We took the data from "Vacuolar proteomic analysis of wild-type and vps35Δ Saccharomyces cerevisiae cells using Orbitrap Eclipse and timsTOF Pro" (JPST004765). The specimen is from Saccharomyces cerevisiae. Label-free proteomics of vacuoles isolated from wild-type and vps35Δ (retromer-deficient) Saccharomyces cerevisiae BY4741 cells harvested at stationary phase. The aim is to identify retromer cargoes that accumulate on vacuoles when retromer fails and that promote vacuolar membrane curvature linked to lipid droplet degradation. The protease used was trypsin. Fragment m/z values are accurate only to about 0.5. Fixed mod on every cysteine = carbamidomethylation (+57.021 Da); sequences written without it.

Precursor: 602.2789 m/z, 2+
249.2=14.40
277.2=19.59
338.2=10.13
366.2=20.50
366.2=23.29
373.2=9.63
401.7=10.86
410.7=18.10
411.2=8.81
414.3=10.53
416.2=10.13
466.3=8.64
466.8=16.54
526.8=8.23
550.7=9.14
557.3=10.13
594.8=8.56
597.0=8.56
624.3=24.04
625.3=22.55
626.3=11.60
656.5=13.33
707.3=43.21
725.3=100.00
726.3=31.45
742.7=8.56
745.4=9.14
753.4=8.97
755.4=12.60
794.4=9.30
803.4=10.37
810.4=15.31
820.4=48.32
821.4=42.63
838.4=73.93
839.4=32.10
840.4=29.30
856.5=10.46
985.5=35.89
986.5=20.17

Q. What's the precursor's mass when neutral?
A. Using (m/z − 1.00728) × 2, the mass is 1202.543 Da.

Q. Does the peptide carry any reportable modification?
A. No, none.

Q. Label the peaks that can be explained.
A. 338.2 a_3; 366.2 y_3 or b_3; 624.3 b_5; 707.3 b_6-H2O; 725.3 b_6; 726.3 b_6+i; 810.4 a_7; 820.4 b_7-H2O; 838.4 y_7; 839.4 y_7+i; 985.5 b_8; 986.5 b_8+i

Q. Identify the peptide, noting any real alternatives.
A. VHEEETLFEA - 98%

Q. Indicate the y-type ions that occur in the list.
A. y7.